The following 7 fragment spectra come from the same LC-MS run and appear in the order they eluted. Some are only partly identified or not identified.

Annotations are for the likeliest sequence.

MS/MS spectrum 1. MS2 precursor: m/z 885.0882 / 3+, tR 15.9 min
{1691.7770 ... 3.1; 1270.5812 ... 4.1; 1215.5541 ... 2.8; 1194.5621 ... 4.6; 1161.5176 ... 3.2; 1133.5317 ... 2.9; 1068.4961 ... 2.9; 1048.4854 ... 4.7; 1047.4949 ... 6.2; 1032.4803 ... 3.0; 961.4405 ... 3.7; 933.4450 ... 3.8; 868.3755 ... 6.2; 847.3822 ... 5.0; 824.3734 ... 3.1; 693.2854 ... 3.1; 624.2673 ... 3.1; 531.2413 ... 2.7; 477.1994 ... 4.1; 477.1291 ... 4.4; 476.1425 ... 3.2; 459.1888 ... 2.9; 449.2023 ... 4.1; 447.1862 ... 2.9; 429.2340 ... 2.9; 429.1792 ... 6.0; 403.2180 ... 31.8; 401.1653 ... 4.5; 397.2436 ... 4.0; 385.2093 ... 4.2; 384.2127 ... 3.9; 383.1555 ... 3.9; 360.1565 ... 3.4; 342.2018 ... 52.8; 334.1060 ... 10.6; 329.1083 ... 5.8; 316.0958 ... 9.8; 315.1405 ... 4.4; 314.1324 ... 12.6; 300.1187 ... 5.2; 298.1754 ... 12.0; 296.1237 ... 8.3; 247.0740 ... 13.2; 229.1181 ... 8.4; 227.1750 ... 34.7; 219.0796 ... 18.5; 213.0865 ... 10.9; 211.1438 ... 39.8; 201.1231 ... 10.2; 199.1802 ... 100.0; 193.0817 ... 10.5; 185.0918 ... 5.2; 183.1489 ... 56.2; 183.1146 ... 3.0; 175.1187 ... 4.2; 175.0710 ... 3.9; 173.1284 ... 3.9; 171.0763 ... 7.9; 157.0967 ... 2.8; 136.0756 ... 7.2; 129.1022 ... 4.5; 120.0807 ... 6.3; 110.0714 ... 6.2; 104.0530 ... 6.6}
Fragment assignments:
* 104.0530 = M immonium
* 110.0714 = H immonium
* 120.0807 = F immonium
* 136.0756 = Y immonium
* 157.0967 = internal SP-CO
* 173.1284 = internal SL-CO
* 175.0710 = y2-H2O
* 183.1146 = internal SL-H2O
* 183.1489 = internal PI-CO
* 185.0918 = internal SP
* 193.0817 = y2
* 199.1802 = a2
* 201.1231 = internal SL
* 211.1438 = internal PI
* 213.0865 = internal PD
* 219.0796 = internal MS
* 227.1750 = b2
* 229.1181 = internal LD
* 247.0740 = internal DM
* 296.1237 = internal PDT-H2O
* 298.1754 = internal PIS
* 300.1187 = internal SPD
* 314.1324 = internal PDT
* 316.0958 = internal DMS-H2O
* 334.1060 = internal DMS
* 342.2018 = b3
* 360.1565 = internal LDM
* 385.2093 = y4-H2O
* 401.1653 = internal SPDT
* 403.2180 = y4
* 477.1994 = internal PDTY
* 624.2673 = internal PDTYF
* 847.3822 = y23^3
* 933.4450 = y9
* 1047.4949 = y19^2
* 1133.5317 = y11
Sequence: LLDMSPDTYFSLHAEKEDGTPISS
Certainty: 0.90
Other candidates: n/a

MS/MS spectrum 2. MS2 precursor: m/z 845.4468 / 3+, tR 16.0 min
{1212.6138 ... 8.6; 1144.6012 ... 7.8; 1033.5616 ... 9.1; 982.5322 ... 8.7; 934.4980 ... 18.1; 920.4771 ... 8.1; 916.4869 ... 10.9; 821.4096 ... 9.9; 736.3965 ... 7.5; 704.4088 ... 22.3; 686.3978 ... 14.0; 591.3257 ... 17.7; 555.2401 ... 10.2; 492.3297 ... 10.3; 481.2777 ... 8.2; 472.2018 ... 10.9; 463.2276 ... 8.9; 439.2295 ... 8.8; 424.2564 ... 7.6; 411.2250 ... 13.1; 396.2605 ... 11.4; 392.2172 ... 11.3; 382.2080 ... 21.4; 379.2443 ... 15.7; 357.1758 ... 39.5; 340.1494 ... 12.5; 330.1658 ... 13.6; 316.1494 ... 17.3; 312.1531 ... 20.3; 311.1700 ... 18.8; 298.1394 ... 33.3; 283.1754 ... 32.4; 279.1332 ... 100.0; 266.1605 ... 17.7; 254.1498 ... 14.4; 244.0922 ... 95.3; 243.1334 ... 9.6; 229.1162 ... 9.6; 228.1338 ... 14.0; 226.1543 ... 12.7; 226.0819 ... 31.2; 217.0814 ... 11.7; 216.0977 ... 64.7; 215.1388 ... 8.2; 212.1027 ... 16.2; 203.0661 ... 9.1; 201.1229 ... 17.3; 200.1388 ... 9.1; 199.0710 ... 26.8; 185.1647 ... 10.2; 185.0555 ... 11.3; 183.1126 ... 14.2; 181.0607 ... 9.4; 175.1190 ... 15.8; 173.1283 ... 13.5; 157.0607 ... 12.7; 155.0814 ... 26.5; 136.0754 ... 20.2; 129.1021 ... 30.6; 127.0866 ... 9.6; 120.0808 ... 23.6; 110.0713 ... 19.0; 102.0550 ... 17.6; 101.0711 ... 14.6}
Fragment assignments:
* 101.0711 = Q immonium
* 102.0550 = E immonium
* 110.0713 = H immonium
* 136.0754 = Y immonium
* 212.1027 = internal GPG
* 216.0977 = a2
* 226.0819 = b2-H2O
* 244.0922 = b2
* 254.1498 = internal PGV
* 279.1332 = y2
* 298.1394 = internal DTV-H2O
* 311.1700 = internal GPGV
* 312.1531 = internal LDT-H2O
* 316.1494 = internal DTV
* 330.1658 = internal LDT
* 340.1494 = b3-NH3
* 357.1758 = b3
* 379.2443 = internal LHK
* 382.2080 = internal PGVQ
* 392.2172 = y3
* 463.2276 = internal PDLH
* 472.2018 = b4
* 481.2777 = internal PGVQV
* 492.3297 = internal LHKL
* 555.2401 = b5-H2O
* 591.3257 = internal PDLHK
* 704.4088 = internal PDLHKL
* 982.5322 = y8
* 1212.6138 = y10
Sequence: NELDTVLGPGVQVTEPDLHKLPY
Certainty: 0.45
Other candidates: NEIDTVLGPGVQVTEPDLHKLPY 0.45
Mass alone cannot separate the I and L versions.

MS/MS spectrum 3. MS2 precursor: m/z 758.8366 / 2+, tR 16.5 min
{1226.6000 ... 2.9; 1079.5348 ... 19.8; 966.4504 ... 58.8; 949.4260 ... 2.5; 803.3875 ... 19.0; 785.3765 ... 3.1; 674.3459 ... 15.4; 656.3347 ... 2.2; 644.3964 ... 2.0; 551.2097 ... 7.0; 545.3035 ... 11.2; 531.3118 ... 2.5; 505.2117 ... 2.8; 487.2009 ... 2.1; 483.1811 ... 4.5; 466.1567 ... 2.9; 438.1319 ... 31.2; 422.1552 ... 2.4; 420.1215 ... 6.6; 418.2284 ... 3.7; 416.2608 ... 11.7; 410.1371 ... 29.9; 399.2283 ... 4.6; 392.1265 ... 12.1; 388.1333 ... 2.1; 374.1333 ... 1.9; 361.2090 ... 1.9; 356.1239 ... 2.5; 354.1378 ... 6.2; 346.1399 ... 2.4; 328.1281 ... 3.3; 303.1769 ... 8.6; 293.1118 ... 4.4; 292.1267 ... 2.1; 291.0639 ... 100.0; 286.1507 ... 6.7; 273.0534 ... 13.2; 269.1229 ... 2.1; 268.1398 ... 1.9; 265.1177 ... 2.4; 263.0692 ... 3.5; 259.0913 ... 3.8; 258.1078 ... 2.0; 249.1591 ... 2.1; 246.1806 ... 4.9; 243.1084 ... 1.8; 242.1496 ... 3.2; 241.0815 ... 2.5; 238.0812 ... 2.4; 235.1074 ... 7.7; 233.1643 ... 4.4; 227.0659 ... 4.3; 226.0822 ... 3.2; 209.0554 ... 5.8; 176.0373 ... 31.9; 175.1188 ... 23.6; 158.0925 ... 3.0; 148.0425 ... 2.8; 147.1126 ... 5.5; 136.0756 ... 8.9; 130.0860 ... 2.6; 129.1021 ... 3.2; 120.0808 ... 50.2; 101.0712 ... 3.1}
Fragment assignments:
* 101.0712 = Q immonium
* 120.0808 = F immonium
* 136.0756 = Y immonium
* 148.0425 = a1
* 158.0925 = y1-NH3
* 175.1188 = y1
* 176.0373 = b1
* 227.0659 = b2-CH4SO
* 241.0815 = internal EE-H2O
* 242.1496 = internal LQ
* 259.0913 = internal EE
* 263.0692 = a2
* 265.1177 = internal YE-CO
* 273.0534 = b2-H2O
* 286.1507 = y2-NH3
* 291.0639 = b2
* 293.1118 = internal YE
* 303.1769 = y2
* 374.1333 = b3-CH4SO
* 388.1333 = internal EEE
* 410.1371 = a3
* 416.2608 = y3
* 420.1215 = b3-H2O
* 422.1552 = internal YEE
* 438.1319 = b3
* 545.3035 = y4
* 656.3347 = y5-H2O
* 674.3459 = y5
* 785.3765 = y6-H2O
* 803.3875 = y6
* 949.4260 = y7-NH3
* 966.4504 = y7
* 1079.5348 = y8
* 1226.6000 = y9
Sequence: [Formyl]-M[Oxidation]DFIYEEELQR
Certainty: 0.85
Other candidates: another sequence or form 0.15

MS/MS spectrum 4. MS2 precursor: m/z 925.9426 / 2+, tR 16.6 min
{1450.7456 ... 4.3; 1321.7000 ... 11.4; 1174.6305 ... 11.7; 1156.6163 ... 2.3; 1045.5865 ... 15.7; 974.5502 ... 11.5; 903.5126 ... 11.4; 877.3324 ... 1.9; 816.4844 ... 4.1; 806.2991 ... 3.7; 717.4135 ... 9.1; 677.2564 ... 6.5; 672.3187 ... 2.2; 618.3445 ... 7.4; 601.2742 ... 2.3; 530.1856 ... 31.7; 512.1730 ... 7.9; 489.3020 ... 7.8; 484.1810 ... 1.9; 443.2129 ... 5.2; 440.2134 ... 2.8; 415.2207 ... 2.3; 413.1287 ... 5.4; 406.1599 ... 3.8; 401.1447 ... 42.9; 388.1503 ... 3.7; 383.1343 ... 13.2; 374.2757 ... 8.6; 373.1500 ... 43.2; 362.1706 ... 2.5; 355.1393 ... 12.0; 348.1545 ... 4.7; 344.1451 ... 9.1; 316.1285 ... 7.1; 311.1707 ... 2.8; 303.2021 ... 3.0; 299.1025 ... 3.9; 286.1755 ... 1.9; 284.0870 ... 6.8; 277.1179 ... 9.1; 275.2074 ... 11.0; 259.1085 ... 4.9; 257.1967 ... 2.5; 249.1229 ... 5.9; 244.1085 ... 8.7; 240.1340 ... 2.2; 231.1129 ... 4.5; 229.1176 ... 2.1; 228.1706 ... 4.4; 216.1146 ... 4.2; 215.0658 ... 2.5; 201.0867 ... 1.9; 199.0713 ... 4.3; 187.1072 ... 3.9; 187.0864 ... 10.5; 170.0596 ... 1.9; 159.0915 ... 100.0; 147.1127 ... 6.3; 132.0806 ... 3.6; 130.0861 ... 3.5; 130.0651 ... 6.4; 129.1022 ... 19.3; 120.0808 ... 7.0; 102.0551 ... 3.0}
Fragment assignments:
* 102.0551 = E immonium
* 120.0808 = F immonium
* 129.1022 = y1-H2O
* 130.0861 = y1-NH3
* 147.1127 = y1
* 159.0915 = W immonium
* 187.1072 = internal SV
* 201.0867 = internal EA
* 215.0658 = b2
* 216.1146 = internal GW-CO
* 228.1706 = internal VK
* 229.1176 = internal VE
* 244.1085 = internal GW
* 249.1229 = internal EF-CO
* 257.1967 = y2-H2O
* 259.1085 = internal EF-H2O
* 275.2074 = y2
* 277.1179 = internal EF
* 286.1755 = internal SVV
* 316.1285 = internal WE
* 344.1451 = internal VED
* 348.1545 = internal FEA
* 373.1500 = a3
* 374.2757 = y3
* 383.1343 = b3-H2O
* 388.1503 = internal EFE-H2O
* 401.1447 = b3
* 406.1599 = internal EFE
* 415.2207 = internal SVVE
* 443.2129 = internal VVED
* 489.3020 = y4
* 512.1730 = b4-H2O
* 530.1856 = b4
* 618.3445 = y5
* 677.2564 = b5
* 717.4135 = y6
* 806.2991 = b6
* 816.4844 = y7
* 877.3324 = b7
* 903.5126 = y8
* 974.5502 = y9
* 1045.5865 = y10
* 1156.6163 = y11-H2O
* 1174.6305 = y11
* 1321.7000 = y12
* 1450.7456 = y13
Sequence: [Formyl]-EGWEFEAASVVEDVKK
Certainty: 0.85
Other candidates: another sequence or form 0.15

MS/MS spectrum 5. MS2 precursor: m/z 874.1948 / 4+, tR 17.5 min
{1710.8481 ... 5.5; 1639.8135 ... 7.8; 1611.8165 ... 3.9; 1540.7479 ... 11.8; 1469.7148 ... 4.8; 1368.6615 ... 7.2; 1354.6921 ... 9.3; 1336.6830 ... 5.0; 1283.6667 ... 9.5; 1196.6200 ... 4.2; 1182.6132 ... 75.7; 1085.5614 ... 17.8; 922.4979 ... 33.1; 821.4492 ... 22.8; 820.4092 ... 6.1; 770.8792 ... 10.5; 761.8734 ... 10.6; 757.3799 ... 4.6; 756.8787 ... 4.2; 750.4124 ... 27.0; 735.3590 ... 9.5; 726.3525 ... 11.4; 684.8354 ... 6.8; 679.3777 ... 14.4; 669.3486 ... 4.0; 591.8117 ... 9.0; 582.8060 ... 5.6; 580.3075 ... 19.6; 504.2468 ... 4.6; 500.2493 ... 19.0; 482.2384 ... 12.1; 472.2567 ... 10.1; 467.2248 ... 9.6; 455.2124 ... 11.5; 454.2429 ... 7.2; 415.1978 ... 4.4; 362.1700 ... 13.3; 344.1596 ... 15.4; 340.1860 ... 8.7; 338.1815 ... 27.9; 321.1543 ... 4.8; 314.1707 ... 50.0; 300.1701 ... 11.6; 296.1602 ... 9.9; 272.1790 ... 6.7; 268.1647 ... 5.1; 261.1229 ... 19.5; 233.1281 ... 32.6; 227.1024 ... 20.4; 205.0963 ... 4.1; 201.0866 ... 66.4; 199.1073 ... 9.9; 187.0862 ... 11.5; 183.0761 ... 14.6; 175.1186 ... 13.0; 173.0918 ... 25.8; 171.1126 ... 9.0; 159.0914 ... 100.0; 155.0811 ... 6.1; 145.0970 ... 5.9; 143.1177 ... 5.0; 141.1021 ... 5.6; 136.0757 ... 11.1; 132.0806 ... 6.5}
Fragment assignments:
* 136.0757 = Y immonium
* 143.1177 = internal AV-CO
* 159.0914 = W immonium
* 171.1126 = internal AV
* 173.0918 = a2
* 175.1186 = y1
* 183.0761 = b2-H2O
* 199.1073 = internal TP
* 201.0866 = b2
* 227.1024 = internal PE
* 233.1281 = internal PY-CO
* 261.1229 = internal PY
* 296.1602 = b3-H2O
* 300.1701 = internal LW
* 314.1707 = b3
* 321.1543 = y2-NH3
* 338.1815 = y2
* 340.1860 = internal PEL
* 344.1596 = internal TPY-H2O
* 362.1700 = internal TPY
* 455.2124 = internal PELD
* 467.2248 = y3
* 472.2567 = a4
* 482.2384 = b4-H2O
* 500.2493 = b4
* 504.2468 = internal PYTAA
* 580.3075 = y4
* 582.8060 = y10-H2O^2
* 591.8117 = y10^2
* 669.3486 = internal PELDTI
* 679.3777 = y5
* 750.4124 = y6
* 821.4492 = y7
* 922.4979 = y8
* 1085.5614 = y9
* 1182.6132 = y10
* 1283.6667 = y11
* 1354.6921 = y12
Sequence: EALWPELDTILREEGDTAVATPYTAAVLEYR as its M+1 isotope
Certainty: 0.99
Other candidates: n/a

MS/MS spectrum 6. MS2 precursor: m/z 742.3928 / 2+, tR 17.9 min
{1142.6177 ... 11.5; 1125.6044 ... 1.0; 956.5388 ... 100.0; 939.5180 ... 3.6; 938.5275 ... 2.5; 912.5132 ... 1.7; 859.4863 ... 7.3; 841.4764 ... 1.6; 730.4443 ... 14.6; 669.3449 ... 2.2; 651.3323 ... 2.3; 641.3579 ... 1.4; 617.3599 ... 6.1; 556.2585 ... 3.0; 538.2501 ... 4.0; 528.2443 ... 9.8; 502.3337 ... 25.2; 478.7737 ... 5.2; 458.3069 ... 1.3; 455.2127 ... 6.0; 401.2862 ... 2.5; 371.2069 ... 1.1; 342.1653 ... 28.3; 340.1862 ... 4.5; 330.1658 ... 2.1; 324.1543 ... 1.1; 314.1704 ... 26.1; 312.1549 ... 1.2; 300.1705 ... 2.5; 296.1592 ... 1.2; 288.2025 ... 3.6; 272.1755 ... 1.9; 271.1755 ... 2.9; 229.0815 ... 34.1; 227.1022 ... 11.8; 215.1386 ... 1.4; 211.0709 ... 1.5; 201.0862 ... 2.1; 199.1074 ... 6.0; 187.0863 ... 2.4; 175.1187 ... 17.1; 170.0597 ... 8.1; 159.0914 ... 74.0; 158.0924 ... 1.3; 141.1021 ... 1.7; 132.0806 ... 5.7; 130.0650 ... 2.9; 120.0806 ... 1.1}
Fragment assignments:
* 158.0924 = y1-NH3
* 159.0914 = W immonium
* 175.1187 = y1
* 199.1074 = internal PE-CO
* 201.0862 = a2
* 211.0709 = b2-H2O
* 215.1386 = internal TI
* 227.1022 = internal PE
* 229.0815 = b2
* 271.1755 = y2-NH3
* 272.1755 = internal LW-CO
* 288.2025 = y2
* 300.1705 = internal LW
* 312.1549 = internal LDT-H2O
* 314.1704 = a3
* 324.1543 = b3-H2O
* 330.1658 = internal LDT
* 340.1862 = internal PEL
* 342.1653 = b3
* 371.2069 = internal ALW
* 401.2862 = y3
* 455.2127 = internal PELD
* 478.7737 = y8^2
* 502.3337 = y4
* 528.2443 = b4
* 556.2585 = internal PELDT
* 617.3599 = y5
* 669.3449 = internal PELDTI
* 730.4443 = y6
* 841.4764 = y7-H2O
* 859.4863 = y7
* 938.5275 = y8-H2O
* 939.5180 = y8-NH3
* 956.5388 = y8
* 1142.6177 = y9
Sequence: [Formyl]-EALWPELDTILR
Certainty: 0.90
Other candidates: n/a

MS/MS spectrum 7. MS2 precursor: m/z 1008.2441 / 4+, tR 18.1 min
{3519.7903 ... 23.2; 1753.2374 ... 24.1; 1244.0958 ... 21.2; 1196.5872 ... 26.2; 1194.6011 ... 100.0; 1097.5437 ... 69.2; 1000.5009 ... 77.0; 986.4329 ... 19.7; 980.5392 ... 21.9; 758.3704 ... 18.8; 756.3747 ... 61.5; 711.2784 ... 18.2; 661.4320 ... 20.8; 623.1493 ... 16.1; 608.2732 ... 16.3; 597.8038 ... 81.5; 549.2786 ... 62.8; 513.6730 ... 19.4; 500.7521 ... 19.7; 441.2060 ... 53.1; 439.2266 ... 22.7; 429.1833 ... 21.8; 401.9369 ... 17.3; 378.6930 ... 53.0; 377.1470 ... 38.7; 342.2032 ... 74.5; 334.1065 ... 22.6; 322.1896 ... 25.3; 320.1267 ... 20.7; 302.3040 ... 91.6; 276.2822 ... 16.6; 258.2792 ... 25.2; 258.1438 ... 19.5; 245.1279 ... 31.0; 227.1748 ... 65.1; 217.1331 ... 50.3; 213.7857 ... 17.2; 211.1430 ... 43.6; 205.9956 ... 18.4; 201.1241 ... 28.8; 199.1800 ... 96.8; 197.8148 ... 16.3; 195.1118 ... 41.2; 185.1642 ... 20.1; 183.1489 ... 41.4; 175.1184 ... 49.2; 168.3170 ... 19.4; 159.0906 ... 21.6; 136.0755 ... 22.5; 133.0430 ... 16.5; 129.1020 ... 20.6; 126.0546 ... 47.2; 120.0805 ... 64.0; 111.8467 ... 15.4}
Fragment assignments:
* 120.0805 = F immonium
* 133.0430 = C(cam) immonium
* 136.0755 = Y immonium
* 175.1184 = y1
* 183.1489 = internal PI-CO
* 195.1118 = internal PP
* 199.1800 = a2
* 201.1241 = internal SL
* 211.1430 = internal PI
* 217.1331 = internal PF-CO
* 227.1748 = b2
* 245.1279 = internal PF
* 258.1438 = internal EK
* 334.1065 = internal DMS
* 342.2032 = b3
* 378.6930 = y6^2
* 500.7521 = y8^2
* 549.2786 = y9^2
* 597.8038 = y10^2
* 756.3747 = y6
* 1000.5009 = y8
* 1097.5437 = y9
* 1194.6011 = y10
Sequence: LLDMSPDTYFSLHAEKEDGTPISSSLPPPFPPC[Carbamidomethyl]NLR as its M+1 isotope
Certainty: 0.60
Other candidates: another sequence or form 0.40

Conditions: Digested with trypsin. Acquisition instrument: Q Exactive.